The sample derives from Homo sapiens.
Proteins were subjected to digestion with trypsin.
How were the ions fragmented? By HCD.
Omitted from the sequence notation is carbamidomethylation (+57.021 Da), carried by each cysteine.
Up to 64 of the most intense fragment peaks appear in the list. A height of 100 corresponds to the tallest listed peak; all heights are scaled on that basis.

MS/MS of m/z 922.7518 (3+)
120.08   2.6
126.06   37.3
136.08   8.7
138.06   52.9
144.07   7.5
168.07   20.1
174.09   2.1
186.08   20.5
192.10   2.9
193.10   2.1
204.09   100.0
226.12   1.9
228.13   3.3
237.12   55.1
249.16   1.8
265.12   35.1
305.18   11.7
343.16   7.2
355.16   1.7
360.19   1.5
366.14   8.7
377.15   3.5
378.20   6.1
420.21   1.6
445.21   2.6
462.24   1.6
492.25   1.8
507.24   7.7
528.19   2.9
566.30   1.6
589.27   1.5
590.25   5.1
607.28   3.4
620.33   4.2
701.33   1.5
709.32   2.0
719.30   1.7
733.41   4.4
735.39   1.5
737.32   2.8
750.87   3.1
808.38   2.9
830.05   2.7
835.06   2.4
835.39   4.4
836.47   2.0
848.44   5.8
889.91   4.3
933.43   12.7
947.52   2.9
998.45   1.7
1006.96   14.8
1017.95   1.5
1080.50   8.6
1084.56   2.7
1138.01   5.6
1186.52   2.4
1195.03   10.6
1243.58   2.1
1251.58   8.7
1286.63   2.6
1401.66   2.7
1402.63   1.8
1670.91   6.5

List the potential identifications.
TYLNDFFSYDVDSDHVDIISDGTK
Confidence: confident, 99%

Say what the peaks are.
120.08 [imm(F)], 136.08 [imm(Y)], 228.13 [int(LN)], 237.12 [a2], 265.12 [b2], 305.18 [y3], 343.16 [int(LND)], 360.19 [b3-18], 377.15 [int(NDF)], 378.20 [b3], 420.21 [y4], 492.25 [b4], 507.24 [y5], 589.27 [b5-18], 590.25 [b5-17], 607.28 [b5], 620.33 [y6], 701.33 [y13^2], 733.41 [y7], 737.32 [b6-17], 750.87 [y14^2], 808.38 [y15^2], 848.44 [y8], 889.91 [y16^2], 933.43 [y17^2], 947.52 [y9], 998.45 [y18-17^2], 1006.96 [y18^2], 1080.50 [y19^2], 1084.56 [y10], 1138.01 [y20^2], 1186.52 [y21-17^2], 1195.03 [y21^2], 1251.58 [y22^2], 1286.63 [y12], 1401.66 [y13]

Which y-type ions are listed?
y3, y4, y5, y6, y7, y8, y9, y10, y12, y13, y14, y15, y16, y17, y18, y19, y20, y21 and y22.

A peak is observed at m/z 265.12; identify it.
The peak at m/z 265.12 is the ion b2, which here means the first 2 residues (TY), charge 1+.

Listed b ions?
b2, b3, b4 and b5.